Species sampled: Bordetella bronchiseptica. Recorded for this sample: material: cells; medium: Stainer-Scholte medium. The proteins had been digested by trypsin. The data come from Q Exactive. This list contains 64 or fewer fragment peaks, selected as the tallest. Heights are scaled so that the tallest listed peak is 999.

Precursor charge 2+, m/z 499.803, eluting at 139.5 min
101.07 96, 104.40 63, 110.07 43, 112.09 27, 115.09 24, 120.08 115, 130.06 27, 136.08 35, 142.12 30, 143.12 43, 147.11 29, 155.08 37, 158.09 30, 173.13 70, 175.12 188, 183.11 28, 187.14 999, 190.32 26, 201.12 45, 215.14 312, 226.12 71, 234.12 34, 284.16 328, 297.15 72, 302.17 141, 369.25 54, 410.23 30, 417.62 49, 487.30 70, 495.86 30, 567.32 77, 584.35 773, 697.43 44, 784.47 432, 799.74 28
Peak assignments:
y1 +R: 175.12
y5: 487.30
y6 +P: 584.35
y7 +L: 697.43
y8 +S: 784.47
b2 +TL: 215.14
b3 +S: 302.17
y1-NH3: 158.09
y6-NH3: 567.32
b3-H2O: 284.16
a2: 187.14
int(PG): 155.08
int(LS-CO): 173.13
int(LS-H2O): 183.11
int(LS): 201.12
int(PGA): 226.12
int(PGAA): 297.15
Imm-R-NH3: 112.09
Best match: TLSLPGAALR (0.99)
Modifications: none
Chemical formula: C44H79N13O13
Theoretical neutral mass: 997.5920 Da
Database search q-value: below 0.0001
Protein: Thymidylate synthase (thyA, Q7WP13)
Protein's organism: Bordetella bronchiseptica
Measured neutral mass: 997.591 Da